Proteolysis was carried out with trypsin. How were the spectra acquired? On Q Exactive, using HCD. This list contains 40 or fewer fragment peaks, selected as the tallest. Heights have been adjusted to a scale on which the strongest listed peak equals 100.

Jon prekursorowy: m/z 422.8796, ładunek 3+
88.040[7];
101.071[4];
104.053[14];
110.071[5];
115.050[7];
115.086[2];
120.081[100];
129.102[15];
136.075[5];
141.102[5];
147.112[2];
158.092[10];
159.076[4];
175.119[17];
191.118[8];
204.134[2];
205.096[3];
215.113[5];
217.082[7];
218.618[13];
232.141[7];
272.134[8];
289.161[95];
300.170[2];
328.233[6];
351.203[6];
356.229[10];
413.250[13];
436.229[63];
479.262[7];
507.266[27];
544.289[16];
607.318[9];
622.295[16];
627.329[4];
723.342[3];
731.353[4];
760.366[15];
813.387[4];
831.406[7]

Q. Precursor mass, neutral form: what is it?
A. (m/z − 1.00728) × 3 = 1265.617 Da.

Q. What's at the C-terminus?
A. Arginine [R].

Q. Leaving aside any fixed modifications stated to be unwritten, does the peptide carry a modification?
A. Yes. On the peptide: a diglycine remnant of ubiquitin on K1.

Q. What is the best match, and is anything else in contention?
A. K(gg)LGMTDAFGGR (0.99)

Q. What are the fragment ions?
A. [(88.040, "imm(D)"), (104.053, "imm(M)"), (115.050, "internal GG"), (120.081, "imm(F)"), (158.092, "y1-NH3"), (175.119, "y1"), (205.096, "internal FG"), (215.113, "y2-NH3"), (217.082, "internal TD"), (218.618, "y4 2+"), (232.141, "y2"), (272.134, "y3-NH3"), (289.161, "y3"), (328.233, "a2"), (356.229, "b2"), (413.250, "b3"), (436.229, "y4"), (507.266, "y5"), (544.289, "b4"), (622.295, "y6"), (627.329, "b5-H2O"), (723.342, "y7"), (760.366, "b6"), (813.387, "b7-H2O"), (831.406, "b7")]

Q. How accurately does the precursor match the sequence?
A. The deviation from the calculated m/z of 422.8802 is -1.3 ppm.

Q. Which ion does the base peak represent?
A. The signal at m/z 120.081 is annotated imm(F): the immonium ion of phenylalanine.